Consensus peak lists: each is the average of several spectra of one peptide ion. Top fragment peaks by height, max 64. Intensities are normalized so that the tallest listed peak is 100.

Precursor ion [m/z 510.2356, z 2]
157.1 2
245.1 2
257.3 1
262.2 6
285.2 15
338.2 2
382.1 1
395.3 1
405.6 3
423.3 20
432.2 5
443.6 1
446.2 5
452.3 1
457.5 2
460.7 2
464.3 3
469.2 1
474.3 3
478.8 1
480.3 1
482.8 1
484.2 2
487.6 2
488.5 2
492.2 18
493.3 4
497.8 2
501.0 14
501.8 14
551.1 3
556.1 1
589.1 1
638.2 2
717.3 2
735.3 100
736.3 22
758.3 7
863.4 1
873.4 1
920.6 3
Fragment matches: 262.2 (y2), 285.2 (b3), 423.3 (y8-H2O++), 432.2 (y8++), 446.2 (y4-H2O), 464.3 (y4), 501.0 (p-H2O++), 551.1 (y5), 638.2 (y6), 717.3 (y7-H2O), 735.3 (y7), 736.3 (y7 isotope), 758.3 (b8), 920.6 (y9)
Call: VGQPSSSDDK
P(correct): 99%
Modifications: none | Molecular formula: C40H66N12O19 | Calculated mass: 1018.4567 Da | Source protein: Bouquet formation protein 4 (bqt4, O60158) | Organism: Schizosaccharomyces pombe

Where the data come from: Taxon: Schizosaccharomyces pombe. Spectra were acquired by CID fragmentation. Fragment m/z values are accurate only to about 0.5.